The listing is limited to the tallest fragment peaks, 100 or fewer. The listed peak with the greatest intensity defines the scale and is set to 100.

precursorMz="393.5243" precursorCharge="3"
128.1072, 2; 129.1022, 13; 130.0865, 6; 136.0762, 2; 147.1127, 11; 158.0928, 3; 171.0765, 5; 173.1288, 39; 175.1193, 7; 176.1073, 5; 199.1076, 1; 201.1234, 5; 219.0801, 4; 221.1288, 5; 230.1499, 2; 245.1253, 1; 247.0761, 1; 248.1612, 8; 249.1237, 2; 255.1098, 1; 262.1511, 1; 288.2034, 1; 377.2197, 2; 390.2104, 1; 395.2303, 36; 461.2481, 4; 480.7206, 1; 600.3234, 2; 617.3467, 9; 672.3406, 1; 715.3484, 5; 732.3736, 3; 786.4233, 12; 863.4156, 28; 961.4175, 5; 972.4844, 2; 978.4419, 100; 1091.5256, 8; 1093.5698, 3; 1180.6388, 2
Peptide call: SLDMDRAQSR [almost certain]
Chemical formula: C45H79N17O18S | Theoretical neutral mass: 1177.5510 Da | Error: +0.1 ppm | Intensity explained: 65% | Bond coverage: 9 of 9 | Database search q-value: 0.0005 | Measured neutral mass: 1177.551 Da | Residues whose order the peaks leave open: none
Fragment matches:
y(1) 175.1193
y(2) 262.1511
y(3) 390.2104
y(4) 461.2481
y(5) 617.3467
y(6) 732.3736
y(7) 863.4156
y(8) 978.4419
y(9) 1091.5256
b(2) 201.1234
y(1)-17 158.0928
y(2)-17 245.1253
y(5)-17 600.3234
y(6)-17 715.3484
y(8)-17 961.4175
y(8)-18^2 480.7206
a(2) 173.1288
DM-28 internal 219.0801
DM internal 247.0761

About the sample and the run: Digest: trypsin. Spectra were acquired on Q Exactive.